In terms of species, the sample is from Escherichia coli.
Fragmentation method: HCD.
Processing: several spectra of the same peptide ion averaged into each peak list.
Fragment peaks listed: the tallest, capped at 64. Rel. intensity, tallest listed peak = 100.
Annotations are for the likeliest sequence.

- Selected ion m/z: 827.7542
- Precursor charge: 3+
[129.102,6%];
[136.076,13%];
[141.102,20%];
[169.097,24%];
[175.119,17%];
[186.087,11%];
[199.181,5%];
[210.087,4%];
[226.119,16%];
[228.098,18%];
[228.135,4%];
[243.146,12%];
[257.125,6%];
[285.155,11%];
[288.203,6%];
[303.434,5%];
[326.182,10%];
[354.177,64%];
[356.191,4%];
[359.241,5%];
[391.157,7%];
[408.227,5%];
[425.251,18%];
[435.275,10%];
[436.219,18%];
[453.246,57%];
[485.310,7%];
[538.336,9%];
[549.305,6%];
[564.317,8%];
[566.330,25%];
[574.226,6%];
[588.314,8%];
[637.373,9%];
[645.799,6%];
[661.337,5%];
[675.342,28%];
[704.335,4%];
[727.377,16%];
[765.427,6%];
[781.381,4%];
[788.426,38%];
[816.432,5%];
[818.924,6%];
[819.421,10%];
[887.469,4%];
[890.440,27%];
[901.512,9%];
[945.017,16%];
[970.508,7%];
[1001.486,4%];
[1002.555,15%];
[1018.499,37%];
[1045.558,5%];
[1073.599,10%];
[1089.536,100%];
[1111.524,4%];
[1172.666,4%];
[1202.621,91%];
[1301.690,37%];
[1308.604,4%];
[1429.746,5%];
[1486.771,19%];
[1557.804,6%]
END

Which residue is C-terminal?
Arginine [R].

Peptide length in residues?
Peptide length = 24 residues.

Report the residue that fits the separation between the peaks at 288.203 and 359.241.
Subtraction gives 71.038, which matches the residue mass of alanine (A) (71.037).

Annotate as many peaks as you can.
y1 +R at 175.12, y2 +L at 288.20, y3 +A at 359.24, y5 +ND at 588.31, y6 +S at 675.34, y7 +L at 788.43, y8 +I at 901.51, y9 +T at 1002.56, y10 +A at 1073.60, y11 +V at 1172.67, y19^2 at 945.02, y21^2 +SN at 1045.56, b2 +AN at 186.09, Imm-Y at 136.08

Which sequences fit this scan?
ANY(carb)SNPPAHGASVVATILSNDALR
Certainty: very strong

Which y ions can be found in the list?
y1, y2, y3, y5, y6, y7, y8, y9, y10, y11, y19 and y21.

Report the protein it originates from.
Aspartate aminotransferase (aspC, P00509), residues 281 to 304.